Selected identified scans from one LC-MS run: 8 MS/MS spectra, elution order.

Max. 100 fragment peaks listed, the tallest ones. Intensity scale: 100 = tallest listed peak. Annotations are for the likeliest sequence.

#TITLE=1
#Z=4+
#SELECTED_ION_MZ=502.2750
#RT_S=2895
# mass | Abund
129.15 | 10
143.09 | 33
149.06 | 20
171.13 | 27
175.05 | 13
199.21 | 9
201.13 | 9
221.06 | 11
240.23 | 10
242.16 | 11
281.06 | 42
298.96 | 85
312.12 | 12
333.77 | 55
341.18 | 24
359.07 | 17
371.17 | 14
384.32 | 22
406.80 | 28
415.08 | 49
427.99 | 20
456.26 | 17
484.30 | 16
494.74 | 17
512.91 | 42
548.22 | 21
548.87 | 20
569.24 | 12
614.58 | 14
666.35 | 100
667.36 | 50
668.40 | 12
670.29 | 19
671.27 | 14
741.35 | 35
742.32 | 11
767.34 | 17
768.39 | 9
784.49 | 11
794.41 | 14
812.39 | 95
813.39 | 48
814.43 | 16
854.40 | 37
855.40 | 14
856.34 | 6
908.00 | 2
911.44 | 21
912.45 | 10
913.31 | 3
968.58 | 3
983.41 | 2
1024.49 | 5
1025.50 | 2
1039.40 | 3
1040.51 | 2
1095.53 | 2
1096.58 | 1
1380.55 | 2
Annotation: y6 666.35, b8 812.39, y6^2 333.77, y6 M+1 667.36, b8 M+1 813.39, y10^2 512.91, y8 854.40, b7 741.35, b8^2 406.80, y7^2 384.32, y11^2 548.22, b9 911.44, y8^2 427.99, b6 670.29, y7 767.34, b9^2 456.26, y9^2 484.30, a3 or b7^2 371.17, y8 M+1 855.40, b8-H2O 794.41, y1 175.05, y5 569.24, y2 312.12, b7 M+1 742.32, b9 M+1 912.45, y7 M+1 768.39, y10 1024.49, b11 1039.40, b11 M+1 1040.51, y11 1095.53, y10 M+1 1025.50, y11 M+1 1096.58
Putative peptide: ELRAEAAAVAGLSTPGSLHR
Posterior probability: 0.99

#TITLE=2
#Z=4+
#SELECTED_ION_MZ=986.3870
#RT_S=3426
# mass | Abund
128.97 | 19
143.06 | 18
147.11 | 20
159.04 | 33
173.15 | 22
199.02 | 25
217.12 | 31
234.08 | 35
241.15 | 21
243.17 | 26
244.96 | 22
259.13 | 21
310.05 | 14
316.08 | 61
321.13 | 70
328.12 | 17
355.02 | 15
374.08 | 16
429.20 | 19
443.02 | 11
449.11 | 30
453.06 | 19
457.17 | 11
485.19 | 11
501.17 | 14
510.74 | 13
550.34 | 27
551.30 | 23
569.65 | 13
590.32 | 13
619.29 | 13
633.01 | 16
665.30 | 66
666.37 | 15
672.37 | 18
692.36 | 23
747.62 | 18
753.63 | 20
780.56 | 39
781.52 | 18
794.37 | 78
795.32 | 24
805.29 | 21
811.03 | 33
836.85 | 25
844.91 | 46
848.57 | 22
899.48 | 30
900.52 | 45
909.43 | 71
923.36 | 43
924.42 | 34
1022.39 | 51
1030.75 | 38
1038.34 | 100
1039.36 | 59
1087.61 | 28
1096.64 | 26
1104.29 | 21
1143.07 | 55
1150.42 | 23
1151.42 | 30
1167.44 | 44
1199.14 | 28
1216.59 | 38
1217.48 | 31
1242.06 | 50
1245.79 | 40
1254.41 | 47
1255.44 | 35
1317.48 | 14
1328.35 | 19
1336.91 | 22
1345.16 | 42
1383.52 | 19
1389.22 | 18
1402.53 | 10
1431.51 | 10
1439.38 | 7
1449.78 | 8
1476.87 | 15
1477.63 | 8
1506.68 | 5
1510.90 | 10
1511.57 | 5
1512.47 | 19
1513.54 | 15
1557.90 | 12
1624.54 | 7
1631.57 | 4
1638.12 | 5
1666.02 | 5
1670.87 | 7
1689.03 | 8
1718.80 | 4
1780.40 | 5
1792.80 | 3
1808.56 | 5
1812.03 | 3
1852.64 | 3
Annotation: y9 1038.34, y7 794.37, b14^2 909.43, y3 321.13, y6 665.30, b2 316.08, y9 M+1 1039.36, y11 1254.41, b13^2 844.91, y10 1167.44, y8 923.36, b21^2 1345.16, b12^2 780.56, b16^2 1030.75, y2 234.08, y11 M+1 1255.44, W immonium 159.04, y2-NH3 217.12, y4 449.11, b18^2 1151.42, b17^2 1087.61, y5 550.34, y7 M+1 795.32, y12^2 692.36, y10-NH3 1150.42, y1 147.11, y1-H2O 128.97, y12 1383.52, b3 429.20, y13 1512.47, y6 M+1 666.37, y13 M+1 1513.54, a11 1402.53, b24^2 1510.90, y14-NH3 1624.54, b29^2 1812.03
Putative peptide: WELFDQHEESEEEENQNQEEESEDEEDTQSSK
Posterior probability: 0.99

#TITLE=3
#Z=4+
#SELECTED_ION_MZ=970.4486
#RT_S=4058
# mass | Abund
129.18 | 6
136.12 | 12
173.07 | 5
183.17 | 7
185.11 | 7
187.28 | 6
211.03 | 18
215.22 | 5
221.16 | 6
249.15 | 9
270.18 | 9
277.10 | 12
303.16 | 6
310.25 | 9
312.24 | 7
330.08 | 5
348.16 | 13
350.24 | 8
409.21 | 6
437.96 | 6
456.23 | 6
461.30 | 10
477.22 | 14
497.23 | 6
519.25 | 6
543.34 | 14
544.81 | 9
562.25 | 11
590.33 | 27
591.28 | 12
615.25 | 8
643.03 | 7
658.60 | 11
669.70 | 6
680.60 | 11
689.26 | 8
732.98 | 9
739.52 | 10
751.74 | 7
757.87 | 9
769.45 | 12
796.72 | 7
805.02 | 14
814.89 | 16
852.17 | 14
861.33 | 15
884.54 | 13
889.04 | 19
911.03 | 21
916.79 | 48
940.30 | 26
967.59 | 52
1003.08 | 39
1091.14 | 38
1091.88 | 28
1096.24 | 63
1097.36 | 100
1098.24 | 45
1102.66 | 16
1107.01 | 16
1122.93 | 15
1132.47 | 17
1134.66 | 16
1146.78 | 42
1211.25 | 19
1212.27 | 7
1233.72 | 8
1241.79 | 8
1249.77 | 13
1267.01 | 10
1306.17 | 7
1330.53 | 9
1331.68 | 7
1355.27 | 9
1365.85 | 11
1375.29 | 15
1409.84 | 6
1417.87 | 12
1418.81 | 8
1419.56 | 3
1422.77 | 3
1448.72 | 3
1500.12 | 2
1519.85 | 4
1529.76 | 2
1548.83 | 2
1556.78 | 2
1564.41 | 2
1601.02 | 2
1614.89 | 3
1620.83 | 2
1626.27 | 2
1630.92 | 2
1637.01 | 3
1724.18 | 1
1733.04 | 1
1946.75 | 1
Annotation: y31^3 1097.36, y20^2 1096.24, y17^2 967.59, y25^3 916.79, y21^2 1146.78, y18^2 1003.08, y5 or b5 590.33, y22^2 1211.25, b11 1132.47, a8 861.33, b3 348.16, y26^2 1417.87, Y immonium 136.12, a5 562.25, b4 461.30, b13 1330.53, b12^2 615.25, y6 689.26, b2 185.11, b13 M+1 1331.68, y4 519.25, y2 303.16, b3-H2O 330.08
Putative peptide: ALYLEPSDGVSPTQETGEAQSQDDERSALDVASEQR
Posterior probability: 0.99

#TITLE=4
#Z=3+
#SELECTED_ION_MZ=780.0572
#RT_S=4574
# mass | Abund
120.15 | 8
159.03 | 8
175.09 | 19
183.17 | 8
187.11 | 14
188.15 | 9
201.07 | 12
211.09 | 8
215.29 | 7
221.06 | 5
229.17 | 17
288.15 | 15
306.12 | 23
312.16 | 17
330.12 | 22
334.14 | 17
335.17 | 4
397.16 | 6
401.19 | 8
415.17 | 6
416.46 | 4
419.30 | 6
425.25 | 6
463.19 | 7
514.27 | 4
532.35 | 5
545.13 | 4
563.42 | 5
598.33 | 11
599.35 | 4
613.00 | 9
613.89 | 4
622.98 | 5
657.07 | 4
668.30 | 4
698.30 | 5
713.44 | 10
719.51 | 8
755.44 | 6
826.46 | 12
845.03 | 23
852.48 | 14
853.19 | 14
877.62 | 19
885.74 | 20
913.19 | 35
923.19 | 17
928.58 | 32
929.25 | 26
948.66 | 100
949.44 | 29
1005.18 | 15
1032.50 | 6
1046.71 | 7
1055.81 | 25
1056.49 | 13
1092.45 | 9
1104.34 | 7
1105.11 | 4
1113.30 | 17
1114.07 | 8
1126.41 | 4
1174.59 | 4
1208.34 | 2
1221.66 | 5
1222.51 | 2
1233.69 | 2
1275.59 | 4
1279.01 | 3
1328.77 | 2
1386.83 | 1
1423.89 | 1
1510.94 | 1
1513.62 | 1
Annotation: y17^2 948.66, y16^2 913.19, y19^2 1055.81, b3 330.12, y15^2 877.62, b3-H2O 312.16, b2 229.17, y20^2 1113.30, y18^2 1005.18, a2 201.07, b2-H2O 211.09, F immonium 120.15, y6 719.51, y13^2 755.44, b4-H2O 425.25, b10^2 532.35, b5 514.27, y10 1174.59
Putative peptide: IDTIAADESFTQVDIGDRIMK
Posterior probability: 0.99

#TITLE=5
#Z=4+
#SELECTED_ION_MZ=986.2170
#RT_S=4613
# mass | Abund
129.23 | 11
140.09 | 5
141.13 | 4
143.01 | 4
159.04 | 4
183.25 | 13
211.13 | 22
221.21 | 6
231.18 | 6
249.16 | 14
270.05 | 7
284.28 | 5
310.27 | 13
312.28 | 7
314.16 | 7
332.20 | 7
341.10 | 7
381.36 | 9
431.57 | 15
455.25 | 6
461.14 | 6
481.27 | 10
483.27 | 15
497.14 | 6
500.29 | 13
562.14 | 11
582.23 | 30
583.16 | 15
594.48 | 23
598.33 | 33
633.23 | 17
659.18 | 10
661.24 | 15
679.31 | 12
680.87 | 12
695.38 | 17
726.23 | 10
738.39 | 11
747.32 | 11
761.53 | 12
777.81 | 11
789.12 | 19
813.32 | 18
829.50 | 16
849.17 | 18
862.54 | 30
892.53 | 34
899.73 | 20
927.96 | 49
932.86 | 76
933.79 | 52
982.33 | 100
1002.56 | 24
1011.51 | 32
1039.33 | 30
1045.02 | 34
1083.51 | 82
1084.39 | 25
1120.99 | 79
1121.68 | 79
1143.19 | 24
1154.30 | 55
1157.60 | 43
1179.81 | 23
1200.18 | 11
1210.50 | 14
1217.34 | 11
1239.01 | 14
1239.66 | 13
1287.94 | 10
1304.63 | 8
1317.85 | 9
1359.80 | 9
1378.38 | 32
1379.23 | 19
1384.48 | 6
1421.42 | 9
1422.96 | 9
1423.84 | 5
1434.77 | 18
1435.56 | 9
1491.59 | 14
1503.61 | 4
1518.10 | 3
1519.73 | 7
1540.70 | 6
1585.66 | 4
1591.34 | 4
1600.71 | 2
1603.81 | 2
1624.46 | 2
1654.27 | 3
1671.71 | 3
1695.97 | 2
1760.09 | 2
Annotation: y28^3 1083.51, y29^3 1120.99, y30^3 1154.30, y27^3 1045.02, y17^2 1011.51, b24^2 1378.38, y7 862.54, b5 582.23, y17-H2O^2 or y26^3 1002.56, y10^2 594.48, y21^3 849.17, b25^2 1434.77, b6 695.38, y5 633.23, b5 M+1 583.16, b4 483.27, b22^2 1239.01, b26^2 1491.59, y4-H2O 500.29, y6 761.53, y8^2 481.27, y6^2 381.36, a4 455.25, b27^2 1540.70, b28^2 1591.34, y29-H2O^2 1671.71, y28^2 1624.46
Putative peptide: TDEHVIDQGDDGDNFYVIERGTYDILVTKDNQTR
Posterior probability: 0.90

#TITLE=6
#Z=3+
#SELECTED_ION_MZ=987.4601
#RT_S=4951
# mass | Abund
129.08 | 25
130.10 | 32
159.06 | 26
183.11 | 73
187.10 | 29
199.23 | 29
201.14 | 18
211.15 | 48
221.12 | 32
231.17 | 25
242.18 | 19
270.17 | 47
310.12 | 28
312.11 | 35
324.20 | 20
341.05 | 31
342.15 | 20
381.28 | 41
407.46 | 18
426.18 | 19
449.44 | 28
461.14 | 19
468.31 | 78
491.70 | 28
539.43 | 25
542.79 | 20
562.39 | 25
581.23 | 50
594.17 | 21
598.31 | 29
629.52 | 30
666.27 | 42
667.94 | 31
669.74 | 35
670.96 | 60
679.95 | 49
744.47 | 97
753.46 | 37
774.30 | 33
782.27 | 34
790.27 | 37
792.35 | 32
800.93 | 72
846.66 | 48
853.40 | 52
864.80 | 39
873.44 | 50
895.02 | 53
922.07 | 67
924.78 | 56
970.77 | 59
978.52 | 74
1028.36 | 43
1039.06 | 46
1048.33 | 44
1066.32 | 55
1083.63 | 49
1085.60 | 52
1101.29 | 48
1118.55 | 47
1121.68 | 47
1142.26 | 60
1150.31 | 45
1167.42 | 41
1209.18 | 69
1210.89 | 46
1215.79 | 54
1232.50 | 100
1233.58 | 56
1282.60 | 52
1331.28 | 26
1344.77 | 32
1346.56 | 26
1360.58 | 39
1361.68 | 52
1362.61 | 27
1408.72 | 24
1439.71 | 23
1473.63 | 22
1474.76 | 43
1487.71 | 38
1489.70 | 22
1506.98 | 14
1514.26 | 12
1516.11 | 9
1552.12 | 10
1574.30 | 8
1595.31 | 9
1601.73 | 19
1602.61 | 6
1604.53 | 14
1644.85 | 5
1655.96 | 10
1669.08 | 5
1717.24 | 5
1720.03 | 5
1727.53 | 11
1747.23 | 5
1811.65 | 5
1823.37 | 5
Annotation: y10 1232.50, y6 or b13^2 744.47, y4 468.31, b14^2 800.93, b16^2 922.07, y10 M+1 1233.58, y5 581.23, y7 873.44, b12^2 679.95, y9 1118.55, y3 381.28, y11 1360.58, b15^2 864.80, b13 1487.71, b11^2 629.52, a2 199.23, y1-H2O 129.08, y12 1473.63, b5-H2O 594.17, b3-H2O 324.20
Putative peptide: LLDRNQDATDDTELQNMNEYLSSFK
Posterior probability: 0.99

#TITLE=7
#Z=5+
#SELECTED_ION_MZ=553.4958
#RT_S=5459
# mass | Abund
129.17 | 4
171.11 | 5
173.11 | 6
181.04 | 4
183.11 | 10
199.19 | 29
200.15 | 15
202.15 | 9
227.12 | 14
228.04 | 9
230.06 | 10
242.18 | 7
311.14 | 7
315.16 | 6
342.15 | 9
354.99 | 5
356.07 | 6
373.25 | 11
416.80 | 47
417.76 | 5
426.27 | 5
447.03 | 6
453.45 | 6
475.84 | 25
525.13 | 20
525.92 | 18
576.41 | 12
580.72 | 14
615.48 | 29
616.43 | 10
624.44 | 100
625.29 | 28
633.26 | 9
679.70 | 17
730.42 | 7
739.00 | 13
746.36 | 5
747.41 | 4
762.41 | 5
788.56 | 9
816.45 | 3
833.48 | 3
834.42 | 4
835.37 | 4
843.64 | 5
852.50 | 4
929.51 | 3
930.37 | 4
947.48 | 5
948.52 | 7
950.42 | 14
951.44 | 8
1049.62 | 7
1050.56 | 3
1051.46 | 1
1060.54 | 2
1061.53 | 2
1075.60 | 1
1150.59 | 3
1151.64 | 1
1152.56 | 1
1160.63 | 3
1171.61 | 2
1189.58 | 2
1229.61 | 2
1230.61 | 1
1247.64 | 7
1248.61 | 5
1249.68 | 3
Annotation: y11^2 624.44, a2 199.19, y8^2 475.84, y8 950.42, b2 227.12, y13^2 739.00, y3 373.25, b6 633.26, b3 342.15, y14^2 788.56, y8 M+1 951.44, y11 1247.64, y6 762.41, y11 M+1 1248.61, b9 947.48, b7 746.36, b9-NH3 930.37, y15^2 852.50, y10 1150.59, b9-H2O 929.51, a11 1160.63, b8 833.48, b10 1060.54, y10 M+1 1151.64
Putative peptide: LLDFGSLSNLQVTQPTVGMNFKTPR
Posterior probability: 0.99

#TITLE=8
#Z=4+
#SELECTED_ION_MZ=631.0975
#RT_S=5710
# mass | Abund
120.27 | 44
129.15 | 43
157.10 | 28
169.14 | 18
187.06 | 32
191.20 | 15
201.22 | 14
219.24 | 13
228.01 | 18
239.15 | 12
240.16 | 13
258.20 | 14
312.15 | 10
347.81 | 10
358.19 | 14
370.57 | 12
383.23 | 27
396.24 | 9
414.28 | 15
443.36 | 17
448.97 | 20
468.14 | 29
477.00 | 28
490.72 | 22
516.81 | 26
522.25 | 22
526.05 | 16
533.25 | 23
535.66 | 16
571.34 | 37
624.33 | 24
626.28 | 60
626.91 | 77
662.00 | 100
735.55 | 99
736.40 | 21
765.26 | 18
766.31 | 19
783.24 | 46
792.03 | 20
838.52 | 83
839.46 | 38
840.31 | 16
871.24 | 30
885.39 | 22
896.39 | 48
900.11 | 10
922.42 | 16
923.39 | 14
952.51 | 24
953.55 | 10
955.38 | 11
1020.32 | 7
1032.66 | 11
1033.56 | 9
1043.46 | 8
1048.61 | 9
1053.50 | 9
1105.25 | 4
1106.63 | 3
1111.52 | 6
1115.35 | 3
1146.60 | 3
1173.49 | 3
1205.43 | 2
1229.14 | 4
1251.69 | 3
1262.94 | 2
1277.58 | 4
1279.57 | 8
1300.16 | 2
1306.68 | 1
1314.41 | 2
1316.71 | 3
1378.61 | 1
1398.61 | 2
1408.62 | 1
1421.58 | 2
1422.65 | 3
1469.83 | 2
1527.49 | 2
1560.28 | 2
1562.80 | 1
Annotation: y13^2 662.00, y14^2 735.55, y8 838.52, y12^2 626.28, F immonium 120.27, a2 or y1-H2O 129.15, y8 M+1 839.46, y5 571.34, y17^2 871.24, b2 157.10, y9^2 477.00, y9 952.51, y6-H2O 624.33, y10^2 533.25, y14^3 490.72, y15^2 792.03, y2-NH3 258.20, y9 M+1 953.55, y10-NH3 1048.61, a5 396.24, y12 1251.69, b23-H2O^2 1115.35, y14 1469.83
Putative peptide: GVPVAEEVSALFAGELNPVAPKAQK
Posterior probability: 0.90

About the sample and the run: The sample under study is from Mus musculus. Sample details: strain: Swiss; material: brain synaptic membrane fraction; time: postnatal day 15; extract: immunoprecipitation, on-bead tryptic digest. Digested with trypsin. MS2 spectra: HCD, acquired on Orbitrap Fusion Lumos. Fragments were measured at unit resolution, so match them within 0.5 m/z.